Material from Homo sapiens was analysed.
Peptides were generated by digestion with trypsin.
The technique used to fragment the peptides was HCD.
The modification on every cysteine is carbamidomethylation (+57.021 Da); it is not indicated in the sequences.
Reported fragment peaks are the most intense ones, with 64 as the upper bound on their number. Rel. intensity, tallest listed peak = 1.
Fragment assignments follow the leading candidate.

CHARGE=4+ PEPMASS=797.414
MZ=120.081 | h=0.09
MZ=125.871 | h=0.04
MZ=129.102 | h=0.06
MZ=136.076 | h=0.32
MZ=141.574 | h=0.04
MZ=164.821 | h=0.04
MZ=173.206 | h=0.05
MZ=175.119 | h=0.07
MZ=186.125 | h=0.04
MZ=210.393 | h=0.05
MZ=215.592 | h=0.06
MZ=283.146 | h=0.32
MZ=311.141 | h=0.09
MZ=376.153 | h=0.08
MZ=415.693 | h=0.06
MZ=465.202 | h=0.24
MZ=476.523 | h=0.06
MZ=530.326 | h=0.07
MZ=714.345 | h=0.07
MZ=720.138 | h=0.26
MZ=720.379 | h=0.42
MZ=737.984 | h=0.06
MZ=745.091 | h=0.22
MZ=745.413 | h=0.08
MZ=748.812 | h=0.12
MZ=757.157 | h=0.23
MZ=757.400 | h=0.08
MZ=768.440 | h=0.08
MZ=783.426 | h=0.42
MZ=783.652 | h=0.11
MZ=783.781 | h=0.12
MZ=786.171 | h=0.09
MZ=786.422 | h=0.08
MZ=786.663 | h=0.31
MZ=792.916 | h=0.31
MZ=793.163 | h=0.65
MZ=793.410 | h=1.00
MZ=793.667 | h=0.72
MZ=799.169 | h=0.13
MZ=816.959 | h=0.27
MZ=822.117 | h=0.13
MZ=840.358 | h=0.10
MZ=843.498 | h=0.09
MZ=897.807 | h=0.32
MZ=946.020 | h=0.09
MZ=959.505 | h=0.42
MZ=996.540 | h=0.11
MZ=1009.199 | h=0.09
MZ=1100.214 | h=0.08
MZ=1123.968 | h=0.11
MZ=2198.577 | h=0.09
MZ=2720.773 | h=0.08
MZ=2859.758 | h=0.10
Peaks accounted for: 175.119: y1, 530.326: y4, 843.498: y7, 816.959: y14²⁺, 897.807: y23³⁺, 959.505: y25³⁺, 311.141: b2, 840.358: b7, 283.146: a2, 792.916: parent-H2O⁴⁺, 793.163: parent-NH3⁴⁺, 120.081: imm F, 136.076: imm Y, 793.410: parent-NH3⁴⁺ 13C, 793.667: parent-NH3⁴⁺ 13C2
Possible sequences:
1. YFGKNDDDKLTEKEFIEGTLANKEILR (good)
Elemental formula: C142H224N36O47 | Explained intensity: 51% | From protein: Recoverin (RCVRN, P35243) | Organism: Homo sapiens